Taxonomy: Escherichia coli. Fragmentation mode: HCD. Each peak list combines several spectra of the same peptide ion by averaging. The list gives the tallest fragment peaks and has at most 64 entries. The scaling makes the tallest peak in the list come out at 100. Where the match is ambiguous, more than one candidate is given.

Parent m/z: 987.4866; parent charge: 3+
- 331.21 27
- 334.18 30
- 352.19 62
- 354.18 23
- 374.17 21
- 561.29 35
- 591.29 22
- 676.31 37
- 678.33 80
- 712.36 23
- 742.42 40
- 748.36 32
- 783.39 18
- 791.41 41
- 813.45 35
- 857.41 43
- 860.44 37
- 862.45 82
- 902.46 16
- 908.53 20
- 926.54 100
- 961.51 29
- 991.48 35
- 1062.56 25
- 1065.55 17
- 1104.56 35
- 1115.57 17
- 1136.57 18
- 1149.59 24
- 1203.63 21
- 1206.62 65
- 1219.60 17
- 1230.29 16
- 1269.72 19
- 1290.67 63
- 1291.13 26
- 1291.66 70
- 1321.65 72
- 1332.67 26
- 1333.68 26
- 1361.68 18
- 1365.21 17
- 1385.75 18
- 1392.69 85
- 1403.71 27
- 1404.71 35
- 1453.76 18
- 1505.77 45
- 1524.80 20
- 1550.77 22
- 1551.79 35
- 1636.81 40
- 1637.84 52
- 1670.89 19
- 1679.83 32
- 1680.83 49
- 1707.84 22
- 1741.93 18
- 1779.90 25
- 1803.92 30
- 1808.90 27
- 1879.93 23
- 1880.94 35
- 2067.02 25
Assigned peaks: 331.21 = y3 +GVR, 591.29 = y5 +ME, 678.33 = y6 +S, 791.41 = y7 +L, 862.45 = y8 +A, 961.51 = y9 +V, 1062.56 = y10 +T, 1149.59 = y11 +S, 1206.62 = y12 +G, 1321.65 = y13 +D, 1392.69 = y14 +A, 1505.77 = y15 +L, 712.36 = b8, 1136.57 = b12, 1219.60 = b13-H2O, 1550.77 = b16-H2O, 354.18 = int(PQQ), 1551.79 = b16-H2O isotope
Proposed peptide: PAAVTSANPQQATAM(+15.99)LADGSTVALSMEGVR (99%)
Modified residues: oxidation on M15 | Elemental formula: C122H206N36O45S2 | Intensity explained: 34% | Residues the ladder does not order: P1-N8, P9-A12, T13-M15, M26-E27, G28-R30